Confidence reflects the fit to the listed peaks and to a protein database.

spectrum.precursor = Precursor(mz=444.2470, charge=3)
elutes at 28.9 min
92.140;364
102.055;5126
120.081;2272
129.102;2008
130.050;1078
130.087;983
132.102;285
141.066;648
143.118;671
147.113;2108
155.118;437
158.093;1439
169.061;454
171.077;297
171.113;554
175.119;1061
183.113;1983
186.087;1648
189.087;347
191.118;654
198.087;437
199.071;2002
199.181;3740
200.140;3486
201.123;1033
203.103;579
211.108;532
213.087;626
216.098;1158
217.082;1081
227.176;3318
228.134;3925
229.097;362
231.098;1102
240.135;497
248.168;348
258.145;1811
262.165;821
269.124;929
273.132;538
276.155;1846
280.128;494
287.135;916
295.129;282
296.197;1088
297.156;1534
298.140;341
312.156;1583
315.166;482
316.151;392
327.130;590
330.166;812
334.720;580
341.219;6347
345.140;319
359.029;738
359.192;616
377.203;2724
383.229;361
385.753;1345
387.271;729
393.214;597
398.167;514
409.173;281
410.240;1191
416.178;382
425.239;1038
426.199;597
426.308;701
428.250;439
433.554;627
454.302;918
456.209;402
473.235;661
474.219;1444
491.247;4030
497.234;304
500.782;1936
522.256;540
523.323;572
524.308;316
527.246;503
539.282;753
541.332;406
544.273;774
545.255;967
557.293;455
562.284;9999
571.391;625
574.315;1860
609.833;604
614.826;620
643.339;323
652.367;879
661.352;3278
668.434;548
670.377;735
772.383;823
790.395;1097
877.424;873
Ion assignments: 562.284: y5; 341.219: b3; 102.055: imm(E); 491.247: y4; 228.134: internal LN; 199.181: a2; 200.140: internal LN-CO; 227.176: b2; 661.352: y6; 377.203: y3; 147.113: y1; 129.102: y1-H2O; 199.071: internal SE-H2O; 183.113: internal LS-H2O; 276.155: y2; 258.145: y2-H2O; 186.087: internal AN; 312.156: internal LSE-H2O; 297.156: internal NLS-H2O; 474.219: y4-NH3; 158.093: internal AN-CO; 216.098: internal NT; 231.098: internal TE; 790.395: y7; 217.082: internal SE; 201.123: internal LS; 130.087: y1-NH3; 545.255: y5-NH3; 269.124: internal ANT-H2O; 454.302: b4; 287.135: internal ANT; 652.367: b6-H2O; 877.424: y8; 772.383: y7-H2O; 330.166: internal LSE; 544.273: y5-H2O; 670.377: b6; 426.308: a4; 143.118: internal VA-CO; 473.235: y4-H2O; 213.087: internal TE-H2O; 359.192: y3-H2O; 327.130: internal NTE-H2O; 203.103: internal TE-CO; 523.323: b5-H2O; 171.113: internal VA; 273.132: y5-NH3^2; 315.166: internal NLS; 428.250: internal LNLS; 198.087: internal NT-H2O; 541.332: b5; 316.151: internal SEV; 416.178: internal ANTE; 189.087: internal SE-CO; 298.140: internal SEV-H2O; 643.339: y6-H2O; 345.140: internal NTE; 524.308: b5-NH3
Best match: LLNLSEVANTEK - 0.99
Mods: none | Explained intensity: 75% | Bonds covered: 10 of 11 | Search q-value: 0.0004 | From protein: Pyrophosphate--fructose 6-phosphate 1-phosphotransferase (pfp, A3DCA6) | Organism: Acetivibrio thermocellus | Observed mass: 1329.719 Da

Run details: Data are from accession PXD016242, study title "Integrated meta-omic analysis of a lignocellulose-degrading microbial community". Proteins were digested with trypsin. Spectra from Q Exactive, fragmentation method HCD.